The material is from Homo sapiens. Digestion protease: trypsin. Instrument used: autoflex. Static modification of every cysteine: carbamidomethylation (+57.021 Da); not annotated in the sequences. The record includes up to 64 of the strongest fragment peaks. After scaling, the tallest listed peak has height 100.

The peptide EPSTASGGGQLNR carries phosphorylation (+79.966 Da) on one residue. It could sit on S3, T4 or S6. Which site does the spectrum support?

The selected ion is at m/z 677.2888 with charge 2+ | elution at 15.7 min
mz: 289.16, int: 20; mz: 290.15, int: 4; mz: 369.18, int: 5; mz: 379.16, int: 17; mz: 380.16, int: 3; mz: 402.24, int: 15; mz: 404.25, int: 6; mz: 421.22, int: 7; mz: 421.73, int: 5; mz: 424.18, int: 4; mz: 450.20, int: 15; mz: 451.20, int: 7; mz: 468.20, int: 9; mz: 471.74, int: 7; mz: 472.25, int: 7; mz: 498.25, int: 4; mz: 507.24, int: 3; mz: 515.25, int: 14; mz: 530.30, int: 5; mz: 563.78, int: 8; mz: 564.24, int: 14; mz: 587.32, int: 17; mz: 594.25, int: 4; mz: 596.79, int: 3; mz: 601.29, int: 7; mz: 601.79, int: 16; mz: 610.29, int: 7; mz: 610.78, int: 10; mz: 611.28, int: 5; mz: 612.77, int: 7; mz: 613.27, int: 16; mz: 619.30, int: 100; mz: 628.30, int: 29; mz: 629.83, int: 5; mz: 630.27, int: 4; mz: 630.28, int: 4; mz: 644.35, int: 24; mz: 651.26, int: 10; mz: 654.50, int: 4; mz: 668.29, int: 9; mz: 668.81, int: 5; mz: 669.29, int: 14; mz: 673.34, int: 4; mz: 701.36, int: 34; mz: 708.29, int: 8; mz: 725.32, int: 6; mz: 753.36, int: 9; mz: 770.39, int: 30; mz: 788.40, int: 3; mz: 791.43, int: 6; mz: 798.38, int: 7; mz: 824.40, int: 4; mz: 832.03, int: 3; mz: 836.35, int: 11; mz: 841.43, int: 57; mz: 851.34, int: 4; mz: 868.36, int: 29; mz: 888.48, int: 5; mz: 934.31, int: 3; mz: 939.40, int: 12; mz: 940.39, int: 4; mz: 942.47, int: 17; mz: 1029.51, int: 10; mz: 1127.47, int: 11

Checked against y8+ at 868.36 and y9+ at 939.40: S6 fits, no fit for T4. y8+ at 868.36 and y9+ at 939.40 will fit S6 but will not fit S3. The modification is assigned to S6: EPSTAS[Phospho]GGGQLNR.

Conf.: almost certain, 99%
Peak labels: {"y2+": 289.16, "y3+": 402.24, "y4+": 530.30, "y5+": 587.32, "y6+": 644.35, "y7+": 701.36, "y8+": 868.36, "y9+": 939.40, "y11+": 1127.47, "y11++": 564.24, "y12++": 612.77, "y8-H3PO4+": 770.39, "y8-NH3+": 851.34, "y9-H3PO4+": 841.43, "y9-H3PO4++": 421.22, "y10-H3PO4+": 942.47, "y10-H3PO4++": 471.74, "y11-H3PO4+": 1029.51, "y11-H3PO4++": 515.25, "y12-H3PO4++": 563.78, "b5-H2O+": 468.20, "b8-H3PO4+": 669.29, "precursor-H3PO4++": 628.30, "precursor-H2O++": 668.29}